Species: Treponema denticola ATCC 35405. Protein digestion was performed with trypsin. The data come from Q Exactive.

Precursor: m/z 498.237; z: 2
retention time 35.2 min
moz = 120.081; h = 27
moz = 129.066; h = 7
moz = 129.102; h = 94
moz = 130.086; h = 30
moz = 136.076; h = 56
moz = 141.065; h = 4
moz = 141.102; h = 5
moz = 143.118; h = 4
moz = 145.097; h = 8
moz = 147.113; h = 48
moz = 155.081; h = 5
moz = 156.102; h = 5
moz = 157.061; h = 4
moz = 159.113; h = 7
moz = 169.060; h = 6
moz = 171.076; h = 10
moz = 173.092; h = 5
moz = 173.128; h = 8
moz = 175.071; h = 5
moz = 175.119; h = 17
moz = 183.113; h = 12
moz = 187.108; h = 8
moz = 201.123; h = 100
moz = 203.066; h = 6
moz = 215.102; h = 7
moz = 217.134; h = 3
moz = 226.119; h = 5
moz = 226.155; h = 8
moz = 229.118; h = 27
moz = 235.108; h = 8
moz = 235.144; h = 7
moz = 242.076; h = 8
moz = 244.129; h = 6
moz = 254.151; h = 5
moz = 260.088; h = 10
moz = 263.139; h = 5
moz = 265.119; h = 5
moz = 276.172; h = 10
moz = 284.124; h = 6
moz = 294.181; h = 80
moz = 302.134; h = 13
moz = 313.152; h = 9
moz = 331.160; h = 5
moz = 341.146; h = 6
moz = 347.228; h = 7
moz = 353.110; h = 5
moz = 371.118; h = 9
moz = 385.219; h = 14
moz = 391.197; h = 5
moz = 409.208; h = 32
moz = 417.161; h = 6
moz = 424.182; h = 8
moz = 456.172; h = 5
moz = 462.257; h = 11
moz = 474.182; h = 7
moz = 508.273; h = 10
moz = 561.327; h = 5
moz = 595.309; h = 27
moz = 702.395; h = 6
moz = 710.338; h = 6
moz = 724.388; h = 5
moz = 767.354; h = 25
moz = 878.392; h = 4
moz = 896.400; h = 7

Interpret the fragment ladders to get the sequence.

The precursor ion (m/z 498.237, charge 2+) has a neutral mass of 994.459 Da.

For the y series, read from the C-terminus and start from water plus a proton (19.018):
y1 147.113: +128.095 = K
y2 294.181: +147.068 = F
y3 409.208: +115.027 = D
y4 508.273: +99.065 = V
y5 595.309: +87.036 = S
y6 710.338: +115.029 = possibly D
y7 767.354: +57.016 = G
y8 896.400: +129.046 = E
End of the y ladder to MH+: 99.07 = V

Together the steps give VEG<115.029>SVDFK, with each open stretch written as its mass.

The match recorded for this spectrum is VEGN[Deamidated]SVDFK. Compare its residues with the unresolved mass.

115.029 Da is N[Deamidated], whose residues add up to 115.027.
The peptide's calculated mass is 994.461 Da.

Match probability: 0.99
Marked peaks: 120.081 F immonium; 129.102 y1-H2O; 130.086 y1-NH3; 147.113 y1; 159.113 internal SV-CO; 175.071 internal N[Deamidated]S-CO; 187.108 internal SV; 201.123 a2; 203.066 internal N[Deamidated]S; 215.102 internal VD; 229.118 b2; 242.076 internal GN[Deamidated]S-H2O; 260.088 internal GN[Deamidated]S; 276.172 y2-H2O; 284.124 internal N[Deamidated]SV-H2O; 294.181 y2; 302.134 internal N[Deamidated]SV; 391.197 y3-H2O; 409.208 y3; 417.161 internal N[Deamidated]SVD; 508.273 y4; 595.309 y5; 710.338 y6; 767.354 y7; 878.392 y8-H2O; 896.400 y8